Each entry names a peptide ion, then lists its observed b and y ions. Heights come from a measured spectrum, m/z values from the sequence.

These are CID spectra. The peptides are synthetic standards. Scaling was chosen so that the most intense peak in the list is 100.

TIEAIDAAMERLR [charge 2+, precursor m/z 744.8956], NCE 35
215.139 -> I=2 b2
288.203 -> I=5 y2
344.182 -> I=7 b3
388.216 -> I=2 y6 2+
415.219 -> I=11 b4
423.734 -> I=100 y7 2+
444.304 -> I=13 y3
481.248 -> I=4 y8 2+
528.303 -> I=4 b5
537.790 -> I=3 y9 2+
573.347 -> I=47 y4
601.298 -> I=2 b11 2+
637.830 -> I=12 y11 2+
643.330 -> I=7 b6
657.840 -> I=2 b12 2+
694.372 -> I=4 y12 2+
704.387 -> I=4 y5
714.367 -> I=5 b7
775.424 -> I=4 y6
785.404 -> I=2 b8
846.461 -> I=50 y7
916.444 -> I=1 b9
961.488 -> I=9 y8
1045.487 -> I=1 b10
1074.572 -> I=3 y9
1145.609 -> I=2 y10
1201.588 -> I=6 b11
1274.652 -> I=2 y11
1314.672 -> I=8 b12

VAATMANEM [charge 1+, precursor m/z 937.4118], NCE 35
279.101 -> I=2 y2
343.198 -> I=2 b4
393.144 -> I=4 y3
464.181 -> I=7 y4
474.238 -> I=14 b5
545.275 -> I=23 b6
595.221 -> I=19 y5
659.318 -> I=21 b7
696.269 -> I=22 y6
767.306 -> I=20 y7
788.361 -> I=100 b8
838.343 -> I=2 y8

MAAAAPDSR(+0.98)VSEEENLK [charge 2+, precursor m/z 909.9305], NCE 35
274.122 -> I=2 b3
345.159 -> I=6 b4
374.240 -> I=3 y3
416.196 -> I=23 b5
486.234 -> I=3 b10 2+
503.282 -> I=2 y4
628.276 -> I=2 b7
632.325 -> I=7 y5
702.336 -> I=24 y12 2+
715.308 -> I=3 b8
723.314 -> I=2 b14 2+
737.855 -> I=11 y13 2+
761.368 -> I=5 y6
773.373 -> I=6 y14 2+
780.336 -> I=4 b15 2+
808.892 -> I=17 y15 2+
836.878 -> I=4 b16 2+
844.410 -> I=2 y16 2+
848.400 -> I=28 y7
872.393 -> I=6 b9
947.468 -> I=14 y8
971.461 -> I=9 b10
1058.494 -> I=2 b11
1104.553 -> I=1 y9
1187.536 -> I=3 b12
1191.585 -> I=5 y10
1306.612 -> I=2 y11
1403.665 -> I=100 y12
1445.621 -> I=2 b14
1474.702 -> I=14 y13
1545.739 -> I=1 y14
1559.664 -> I=1 b15

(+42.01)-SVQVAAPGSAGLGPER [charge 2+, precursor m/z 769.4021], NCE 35
229.118 -> I=1 b2
357.177 -> I=7 b3
401.214 -> I=4 y3
422.220 -> I=1 y9 2+
456.245 -> I=19 b4
458.236 -> I=21 y4
506.265 -> I=4 y11 2+
527.282 -> I=33 b5
571.320 -> I=4 y5
591.317 -> I=2 y13 2+
598.320 -> I=38 b6
628.341 -> I=10 y6
655.347 -> I=4 y14 2+
699.378 -> I=6 y7
704.881 -> I=14 y15 2+
752.394 -> I=18 b8
786.410 -> I=1 y8
839.426 -> I=2 b9
843.432 -> I=8 y9
910.463 -> I=13 b10
940.485 -> I=100 y10
967.484 -> I=4 b11
1011.522 -> I=21 y11
1080.568 -> I=12 b12
1082.559 -> I=14 y12
1137.590 -> I=2 b13
1181.627 -> I=2 y13
1363.685 -> I=7 b15
1408.754 -> I=3 y15

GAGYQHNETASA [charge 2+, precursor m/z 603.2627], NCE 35
177.087 -> I=9 y2
248.124 -> I=3 y3
349.172 -> I=5 y4
429.180 -> I=1 b8 2+
477.209 -> I=5 b5
478.214 -> I=2 y5
479.704 -> I=3 b9 2+
510.723 -> I=2 y9 2+
515.223 -> I=49 b10 2+
539.233 -> I=11 y10 2+
558.739 -> I=100 b11 2+
574.752 -> I=2 y11 2+
592.257 -> I=2 y6
614.268 -> I=2 b6
728.311 -> I=3 b7
729.316 -> I=6 y7
857.375 -> I=21 y8
958.401 -> I=23 b9
1029.438 -> I=68 b10
1077.460 -> I=1 y10

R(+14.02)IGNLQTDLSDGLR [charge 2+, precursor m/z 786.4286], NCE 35
284.208 -> I=1 b2
288.203 -> I=1 y2
341.230 -> I=2 b3
345.224 -> I=63 y3
399.235 -> I=2 b7 2+
455.272 -> I=5 b4
456.749 -> I=3 b8 2+
502.754 -> I=2 y9 2+
513.291 -> I=2 b9 2+
547.283 -> I=2 y5
559.296 -> I=1 y10 2+
568.357 -> I=8 b5
614.320 -> I=6 b11 2+
616.318 -> I=4 y11 2+
642.831 -> I=11 b12 2+
644.828 -> I=3 y12 2+
660.367 -> I=65 y6
696.415 -> I=7 b6
699.373 -> I=2 b13 2+
701.370 -> I=16 y13 2+
775.394 -> I=4 y7
797.463 -> I=2 b7
876.442 -> I=3 y8
912.490 -> I=73 b8
1004.501 -> I=4 y9
1025.574 -> I=11 b9
1112.606 -> I=2 b10
1117.585 -> I=4 y10
1227.633 -> I=100 b11
1231.628 -> I=1 y11
1284.654 -> I=4 b12
1288.649 -> I=2 y12
1397.738 -> I=14 b13
1401.733 -> I=1 y13

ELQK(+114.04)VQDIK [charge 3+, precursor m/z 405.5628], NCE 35
130.602 -> I=2 y2 2+
147.113 -> I=6 y1
243.134 -> I=5 b2
252.145 -> I=7 y4 2+
260.197 -> I=23 y2
301.679 -> I=8 y5 2+
307.169 -> I=1 b4 2+
356.703 -> I=4 b5 2+
371.193 -> I=2 b3
375.224 -> I=22 y3
420.732 -> I=1 b6 2+
422.748 -> I=44 y6 2+
478.246 -> I=13 b7 2+
486.777 -> I=15 y7 2+
503.282 -> I=100 y4
534.788 -> I=6 b8 2+
602.351 -> I=17 y5

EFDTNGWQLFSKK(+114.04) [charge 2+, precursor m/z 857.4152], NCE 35
261.156 -> I=24 y1
277.118 -> I=1 b2
389.251 -> I=33 y2
392.145 -> I=2 b3
432.751 -> I=1 y6 2+
476.283 -> I=92 y3
493.193 -> I=4 b4
525.790 -> I=3 y7 2+
554.301 -> I=3 y8 2+
607.236 -> I=9 b5
611.322 -> I=10 y9 2+
623.351 -> I=100 y4
661.846 -> I=33 y10 2+
664.257 -> I=9 b6
719.360 -> I=41 y11 2+
727.341 -> I=3 b12 2+
736.435 -> I=84 y5
792.894 -> I=23 y12 2+
850.337 -> I=3 b7
864.494 -> I=17 y6
978.395 -> I=13 b8
1050.573 -> I=21 y7
1091.479 -> I=20 b9
1107.595 -> I=57 y8
1221.637 -> I=38 y9
1238.548 -> I=19 b10
1322.685 -> I=13 y10
1325.580 -> I=7 b11
1437.712 -> I=5 y11
1453.675 -> I=13 b12